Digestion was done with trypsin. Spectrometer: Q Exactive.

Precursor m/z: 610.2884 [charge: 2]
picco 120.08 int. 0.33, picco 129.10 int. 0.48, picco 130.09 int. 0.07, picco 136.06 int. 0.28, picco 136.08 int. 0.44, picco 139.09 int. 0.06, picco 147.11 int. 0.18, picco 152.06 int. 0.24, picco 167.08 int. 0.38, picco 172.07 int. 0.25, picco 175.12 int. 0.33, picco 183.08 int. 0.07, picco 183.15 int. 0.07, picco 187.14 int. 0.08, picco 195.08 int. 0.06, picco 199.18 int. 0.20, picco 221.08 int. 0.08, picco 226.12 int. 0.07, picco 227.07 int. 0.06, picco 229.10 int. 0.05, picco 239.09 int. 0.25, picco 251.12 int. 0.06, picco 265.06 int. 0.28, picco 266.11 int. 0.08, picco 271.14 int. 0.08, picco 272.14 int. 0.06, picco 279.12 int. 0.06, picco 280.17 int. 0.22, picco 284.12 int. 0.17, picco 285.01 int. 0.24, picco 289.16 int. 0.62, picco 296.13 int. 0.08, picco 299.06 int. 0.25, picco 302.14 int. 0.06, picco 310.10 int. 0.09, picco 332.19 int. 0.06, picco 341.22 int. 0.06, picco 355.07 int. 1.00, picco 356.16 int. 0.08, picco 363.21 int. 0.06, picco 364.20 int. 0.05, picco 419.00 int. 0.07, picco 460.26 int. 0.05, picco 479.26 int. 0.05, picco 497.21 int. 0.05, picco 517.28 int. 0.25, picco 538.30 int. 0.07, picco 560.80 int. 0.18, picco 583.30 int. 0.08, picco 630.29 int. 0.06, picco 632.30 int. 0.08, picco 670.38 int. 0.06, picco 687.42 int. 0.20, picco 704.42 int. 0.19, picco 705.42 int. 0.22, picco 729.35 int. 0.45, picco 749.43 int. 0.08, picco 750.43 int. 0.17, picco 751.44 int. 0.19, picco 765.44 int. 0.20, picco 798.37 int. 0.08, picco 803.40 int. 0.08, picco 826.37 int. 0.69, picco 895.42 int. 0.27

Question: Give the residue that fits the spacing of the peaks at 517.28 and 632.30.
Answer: They sit 115.02 apart, and that matches aspartate (D) (residue mass 115.03).

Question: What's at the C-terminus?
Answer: Arginine [R].

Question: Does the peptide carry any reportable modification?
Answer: Yes, the peptide has phosphorylation on S4.

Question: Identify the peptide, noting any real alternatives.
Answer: ILPS[Phospho]PDLDNR
Est. probability: 99%
Other candidates: -

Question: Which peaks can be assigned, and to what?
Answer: [(175.12, "y1"), (199.18, "a2"), (272.14, "y2-17"), (289.16, "y2"), (497.21, "y8(2+)"), (517.28, "y4"), (632.30, "y5"), (729.35, "y6"), (798.37, "b7-18")]

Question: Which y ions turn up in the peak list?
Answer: y1, y2, y4, y5, y6 and y8.

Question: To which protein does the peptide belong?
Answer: Terminal nucleotidyltransferase 4A (Tent4a, Q6PB75), residues 549 to 558.